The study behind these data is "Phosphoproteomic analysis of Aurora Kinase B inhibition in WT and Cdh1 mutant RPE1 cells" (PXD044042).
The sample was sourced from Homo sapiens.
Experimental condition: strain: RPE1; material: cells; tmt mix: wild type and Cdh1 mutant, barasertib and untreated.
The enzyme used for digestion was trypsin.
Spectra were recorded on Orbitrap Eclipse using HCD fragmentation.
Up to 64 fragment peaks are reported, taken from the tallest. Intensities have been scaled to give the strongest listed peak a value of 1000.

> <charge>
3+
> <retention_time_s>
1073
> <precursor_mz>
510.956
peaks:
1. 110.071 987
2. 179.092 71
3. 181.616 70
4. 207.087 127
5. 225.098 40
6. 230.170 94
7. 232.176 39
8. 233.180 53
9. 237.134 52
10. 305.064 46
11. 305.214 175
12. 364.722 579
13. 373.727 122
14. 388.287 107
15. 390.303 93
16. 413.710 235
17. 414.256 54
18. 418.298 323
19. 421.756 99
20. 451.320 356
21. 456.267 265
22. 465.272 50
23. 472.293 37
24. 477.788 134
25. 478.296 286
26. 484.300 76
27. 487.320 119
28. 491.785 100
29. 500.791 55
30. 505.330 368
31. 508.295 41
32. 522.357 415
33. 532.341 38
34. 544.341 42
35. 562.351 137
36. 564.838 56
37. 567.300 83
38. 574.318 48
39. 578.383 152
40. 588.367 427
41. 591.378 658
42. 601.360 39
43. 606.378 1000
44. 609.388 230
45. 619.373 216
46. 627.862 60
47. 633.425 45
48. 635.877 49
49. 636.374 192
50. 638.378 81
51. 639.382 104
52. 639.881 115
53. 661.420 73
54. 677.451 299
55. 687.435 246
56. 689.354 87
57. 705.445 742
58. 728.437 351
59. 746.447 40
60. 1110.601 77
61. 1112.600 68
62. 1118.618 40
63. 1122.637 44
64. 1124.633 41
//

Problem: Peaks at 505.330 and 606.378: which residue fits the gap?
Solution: The match is threonine (T): gap 101.048, residue mass 101.048.

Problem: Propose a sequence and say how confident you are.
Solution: [+304.2071]-LSTVHS[+79.9663]AK[+304.2071]
Posterior probability: 0.99

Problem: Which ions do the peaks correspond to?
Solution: 451.320 -> y1 +K[+304.2071], 522.357 -> y2 +A, 689.354 -> y3 +S[+79.9663], 413.710 -> y4 2+ +H, 418.298 -> b1 +[+304.2071]-L, 505.330 -> b2 +S, 606.378 -> b3 +T, 705.445 -> b4 +V, 421.756 -> b5 2+ +H, 591.378 -> y3-H3PO4, 728.437 -> y4-H3PO4, 364.722 -> y4-H3PO4 2+, 414.256 -> y5-H3PO4 2+, 508.295 -> y7-H3PO4 2+, 487.320 -> b2-H2O, 588.367 -> b3-H2O, 687.435 -> b4-H2O, 456.267 -> b6-H3PO4 2+, 491.785 -> b7-H3PO4 2+, 390.303 -> a1, 578.383 -> a3, 677.451 -> a4, 478.296 -> p-H3PO4 3+, 237.134 -> int VH, 305.064 -> int HS[+79.9663], 110.071 -> immonium H, 305.214 -> intact tag